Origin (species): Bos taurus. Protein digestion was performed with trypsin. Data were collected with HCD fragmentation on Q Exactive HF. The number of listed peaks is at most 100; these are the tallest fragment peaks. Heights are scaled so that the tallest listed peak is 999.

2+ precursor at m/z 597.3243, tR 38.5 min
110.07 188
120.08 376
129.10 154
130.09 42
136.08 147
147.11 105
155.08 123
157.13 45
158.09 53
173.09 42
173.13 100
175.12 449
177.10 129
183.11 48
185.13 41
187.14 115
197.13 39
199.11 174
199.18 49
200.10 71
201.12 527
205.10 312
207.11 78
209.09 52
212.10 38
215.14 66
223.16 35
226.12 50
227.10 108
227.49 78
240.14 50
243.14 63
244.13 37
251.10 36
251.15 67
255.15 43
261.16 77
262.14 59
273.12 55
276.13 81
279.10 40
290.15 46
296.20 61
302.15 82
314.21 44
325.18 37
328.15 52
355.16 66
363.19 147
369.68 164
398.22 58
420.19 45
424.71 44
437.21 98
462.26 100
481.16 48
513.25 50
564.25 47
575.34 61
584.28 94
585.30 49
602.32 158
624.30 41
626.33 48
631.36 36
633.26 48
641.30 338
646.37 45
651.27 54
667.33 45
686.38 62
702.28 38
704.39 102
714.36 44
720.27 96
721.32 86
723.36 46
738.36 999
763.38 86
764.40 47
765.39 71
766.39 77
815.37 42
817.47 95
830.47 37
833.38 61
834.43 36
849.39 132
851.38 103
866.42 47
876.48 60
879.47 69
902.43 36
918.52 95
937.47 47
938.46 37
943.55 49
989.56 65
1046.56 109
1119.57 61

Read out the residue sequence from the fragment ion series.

Neutral mass 1192.634 Da (precursor m/z 597.3243, 2+).

The y series goes from the C-terminus, and its starting value is water plus a proton (19.018):
y1 147.11: +128.09 = K
y2 262.14: +115.03 = D
y3 363.19: +101.05 = T
y4 462.26: +99.07 = V
y5 575.34: +113.08 = L/I
y6 704.39: +129.05 = E
y7 817.47: +113.08 = L/I
y8 918.52: +101.05 = T
y9 989.56: +71.04 = A
y10 1046.56: +57.00 = G
Gap from the last y ion to MH+: 147.08 = F

b series | from N-terminus | start H+ (1.007):
b2 205.10: +204.09 = a gap consistent with F + G
b3 276.13: +71.03 = A

Answer: the peptide is FGATLEIVTDK, with calculated mass 1192.634 Da. The steps do not tell L from I, so the letters chosen there are not shown by the ladders.

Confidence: 99%
Fragment matches: 120.08 [F immonium] | 129.10 [y1-H2O] | 130.09 [y1-NH3] | 147.11 [y1] | 177.10 [a2] | 205.10 [b2] | 244.13 [y2-H2O] | 262.14 [y2] | 276.13 [b3] | 296.20 [internal IVT-H2O] | 314.21 [internal IVT] | 363.19 [y3] | 462.26 [y4] | 575.34 [y5] | 686.38 [y6-H2O] | 704.39 [y6] | 817.47 [y7] | 918.52 [y8] | 989.56 [y9] | 1046.56 [y10]
Another precursor seems to contribute: DLPETLNELHLDHNK/3 at m/z 596.64, with 261.16 [y2] | 398.22 [y3] | 513.25 [y4] | 626.33 [y5] | 876.48 [y7]